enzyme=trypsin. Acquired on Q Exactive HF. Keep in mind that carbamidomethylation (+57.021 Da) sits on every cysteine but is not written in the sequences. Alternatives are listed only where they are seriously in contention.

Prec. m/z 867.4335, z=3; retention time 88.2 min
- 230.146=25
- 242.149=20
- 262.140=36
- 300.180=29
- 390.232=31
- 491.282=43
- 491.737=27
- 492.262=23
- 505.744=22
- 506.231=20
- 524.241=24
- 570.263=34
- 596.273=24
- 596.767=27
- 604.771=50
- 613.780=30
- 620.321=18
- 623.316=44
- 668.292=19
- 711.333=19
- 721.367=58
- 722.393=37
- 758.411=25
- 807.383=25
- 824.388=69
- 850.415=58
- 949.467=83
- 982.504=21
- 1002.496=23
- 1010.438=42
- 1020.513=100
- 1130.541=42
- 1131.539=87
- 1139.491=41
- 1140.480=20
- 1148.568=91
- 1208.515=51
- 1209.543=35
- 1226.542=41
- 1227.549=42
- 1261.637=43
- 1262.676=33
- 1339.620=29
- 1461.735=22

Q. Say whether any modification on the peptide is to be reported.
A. Modifications to report: none.

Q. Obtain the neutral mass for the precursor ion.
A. (m/z − 1.00728) × 3 = 2599.279 Da.

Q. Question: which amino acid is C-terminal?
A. K (lysine).

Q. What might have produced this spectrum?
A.
  IGSHEVSNWESLIQAVETETKDK	confident, 99%

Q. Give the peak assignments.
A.
mz,ion
230.15,a3
242.15,int(IQ)
262.14,y2
390.23,y3
491.28,y4
505.74,b9++
506.23,b5-H2O
524.24,b5
570.26,b10++
604.77,b11-H2O++
613.78,b11++
620.32,y5
623.32,b6
721.37,y6
722.39,y13-H2O++
824.39,b8
850.42,y7
949.47,y8
1002.50,y9-H2O
1020.51,y9
1131.54,y10-NH3
1139.49,b10
1148.57,y10
1208.52,b11-H2O
1226.54,b11
1227.55,b11 isotope
1339.62,b12

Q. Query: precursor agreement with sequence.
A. Theoretical m/z 867.4328; mass error +0.8 ppm.

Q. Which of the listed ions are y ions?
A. y2, y3, y4, y5, y6, y7, y8, y9 and y10.

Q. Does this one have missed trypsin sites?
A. Count: 1. Location: after K21.